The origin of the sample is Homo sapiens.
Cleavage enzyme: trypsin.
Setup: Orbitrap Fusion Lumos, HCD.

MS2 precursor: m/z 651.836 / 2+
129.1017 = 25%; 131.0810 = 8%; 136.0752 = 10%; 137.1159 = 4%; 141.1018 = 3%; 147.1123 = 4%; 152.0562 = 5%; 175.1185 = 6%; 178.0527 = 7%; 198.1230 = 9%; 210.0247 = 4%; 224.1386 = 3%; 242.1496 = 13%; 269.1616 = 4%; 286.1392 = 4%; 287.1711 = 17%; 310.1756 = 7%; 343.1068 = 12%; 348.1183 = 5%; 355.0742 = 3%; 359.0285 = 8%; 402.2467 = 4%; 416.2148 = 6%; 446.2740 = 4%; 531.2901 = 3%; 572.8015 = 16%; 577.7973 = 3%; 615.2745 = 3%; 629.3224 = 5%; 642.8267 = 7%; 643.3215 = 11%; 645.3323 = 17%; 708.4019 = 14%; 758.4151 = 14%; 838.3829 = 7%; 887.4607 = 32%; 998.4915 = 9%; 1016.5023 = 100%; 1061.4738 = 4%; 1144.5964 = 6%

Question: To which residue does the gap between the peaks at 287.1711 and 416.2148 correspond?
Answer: The gap comes to 129.0437. The residue that fits is glutamate (E), residue mass 129.0426.

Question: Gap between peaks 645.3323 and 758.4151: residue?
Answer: Between the peaks lies a gap of 113.0828, matching leucine or isoleucine (L/I), for which the residue mass is 113.0841.

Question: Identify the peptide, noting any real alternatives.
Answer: [Carbamidomethyl]-TKEEINELNR (0.85) / another sequence or form (0.15)

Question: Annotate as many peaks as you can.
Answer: 175.1185 y1 | 402.2467 y3 | 531.2901 y4 | 645.3323 y5 | 758.4151 y6 | 887.4607 y7 | 1016.5023 y8 | 1144.5964 y9 | 572.8015 y9++ | 287.1711 b2 | 416.2148 b3 | 998.4915 y8-H2O | 269.1616 b2-H2O | 131.0810 a1 | 642.8267 precursor-H2O++ | 643.3215 precursor-NH3++

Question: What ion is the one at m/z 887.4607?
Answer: m/z: 887.4607 | Ion: y7 | Description: the last 7 residues (EINELNR), charge 1+

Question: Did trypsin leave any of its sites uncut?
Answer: The count is 1, after K2.

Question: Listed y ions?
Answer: y1, y3, y4, y5, y6, y7, y8 and y9.

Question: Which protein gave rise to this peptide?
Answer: Keratin, type II cuticular Hb3 (KRT83, P78385), residues 323 to 332; the same sequence is also encoded elsewhere (other genes: 4).